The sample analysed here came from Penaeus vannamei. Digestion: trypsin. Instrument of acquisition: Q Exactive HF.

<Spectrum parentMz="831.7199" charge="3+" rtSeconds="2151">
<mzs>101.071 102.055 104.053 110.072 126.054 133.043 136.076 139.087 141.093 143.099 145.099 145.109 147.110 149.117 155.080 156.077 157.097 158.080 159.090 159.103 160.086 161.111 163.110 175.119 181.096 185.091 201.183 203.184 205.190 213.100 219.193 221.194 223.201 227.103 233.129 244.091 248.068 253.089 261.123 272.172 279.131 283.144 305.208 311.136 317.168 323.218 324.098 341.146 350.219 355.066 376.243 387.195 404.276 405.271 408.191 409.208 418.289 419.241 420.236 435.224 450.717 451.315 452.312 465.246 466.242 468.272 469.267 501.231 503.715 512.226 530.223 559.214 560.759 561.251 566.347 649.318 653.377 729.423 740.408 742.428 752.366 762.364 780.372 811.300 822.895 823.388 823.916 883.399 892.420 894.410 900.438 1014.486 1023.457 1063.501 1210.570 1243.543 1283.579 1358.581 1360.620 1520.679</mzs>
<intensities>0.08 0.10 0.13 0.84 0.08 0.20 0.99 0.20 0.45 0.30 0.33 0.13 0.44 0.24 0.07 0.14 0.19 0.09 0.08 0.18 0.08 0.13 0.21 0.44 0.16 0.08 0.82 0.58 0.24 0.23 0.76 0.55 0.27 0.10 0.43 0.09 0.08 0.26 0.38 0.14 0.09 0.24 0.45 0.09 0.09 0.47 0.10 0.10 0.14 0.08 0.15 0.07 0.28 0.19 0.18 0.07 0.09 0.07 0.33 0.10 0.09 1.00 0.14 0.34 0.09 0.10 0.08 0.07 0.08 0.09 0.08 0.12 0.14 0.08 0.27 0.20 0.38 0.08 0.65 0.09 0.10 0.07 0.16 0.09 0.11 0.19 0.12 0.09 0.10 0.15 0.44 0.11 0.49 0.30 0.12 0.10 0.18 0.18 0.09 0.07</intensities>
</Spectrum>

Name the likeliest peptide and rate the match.
IVHDPSMNEPYFYC[Carbamidomethyl]SSDK[iTRAQ8plex] (confidence 99%)

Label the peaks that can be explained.
102.055 immonium E, 104.053 immonium M, 110.072 immonium H, 133.043 immonium C(cam), 136.076 immonium Y, 233.129 b4^2, 341.146 NEP internal, 350.219 b3, 408.191 PYF internal, 450.717 y5^2, 451.315 y1, 465.246 b4, 503.715 b9-17^2, 512.226 b9^2, 559.214 PSMNE internal, 560.759 b10^2, 566.347 y2, 653.377 y3, 740.408 y4, 762.364 b7-18, 780.372 b7, 883.399 y5-17, 894.410 b8, 900.438 y5, 1023.457 b9, 1063.501 y6, 1210.570 y7, 1283.579 b11

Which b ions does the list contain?
b3, b4, b7, b8, b9, b10 and b11.